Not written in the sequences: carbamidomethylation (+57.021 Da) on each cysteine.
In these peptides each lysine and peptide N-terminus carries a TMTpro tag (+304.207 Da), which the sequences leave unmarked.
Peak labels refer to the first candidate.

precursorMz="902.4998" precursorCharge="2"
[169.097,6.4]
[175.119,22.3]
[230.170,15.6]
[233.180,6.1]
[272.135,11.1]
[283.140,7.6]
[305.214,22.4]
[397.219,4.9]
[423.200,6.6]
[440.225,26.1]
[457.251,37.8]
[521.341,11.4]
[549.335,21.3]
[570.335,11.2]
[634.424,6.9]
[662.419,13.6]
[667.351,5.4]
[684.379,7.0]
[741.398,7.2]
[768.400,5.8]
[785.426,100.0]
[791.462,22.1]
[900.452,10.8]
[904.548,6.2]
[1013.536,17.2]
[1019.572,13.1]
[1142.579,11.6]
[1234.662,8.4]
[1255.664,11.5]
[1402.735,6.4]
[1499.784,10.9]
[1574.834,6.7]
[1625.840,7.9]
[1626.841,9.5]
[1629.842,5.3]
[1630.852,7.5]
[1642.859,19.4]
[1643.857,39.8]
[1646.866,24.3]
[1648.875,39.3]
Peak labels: y7 at 785.43, y4 at 457.25, y4-NH3 at 440.23, intact tag at 305.21, y1 at 175.12, b4 at 791.46, b2 at 549.34, y9 at 1013.54, b3 at 662.42, b6 at 1019.57, y10 at 1142.58, y11 at 1255.66, a2 at 521.34, y5 at 570.34, y2-NH3 at 272.14, y8 at 900.45, b8 at 1234.66, int PAN at 283.14, y6 at 684.38, a3 at 634.42, int PA at 169.10, y12 at 1402.74, b5 at 904.55, y7-NH3 at 768.40, y6-NH3 at 667.35
Sequence: PFLELDTNLPANR - 0.99
Theoretical neutral mass: 1802.9851 Da
Intensity explained: 67%
Cleavages seen: 10 of 12
Order taken from the database: P10-N12

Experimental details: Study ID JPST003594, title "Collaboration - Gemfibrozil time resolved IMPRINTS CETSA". The sample was taken from Homo sapiens. Sample details: strain: PC3; fraction: 12. Proteins were subjected to digestion with trypsin. These are HCD spectra acquired on Q Exactive.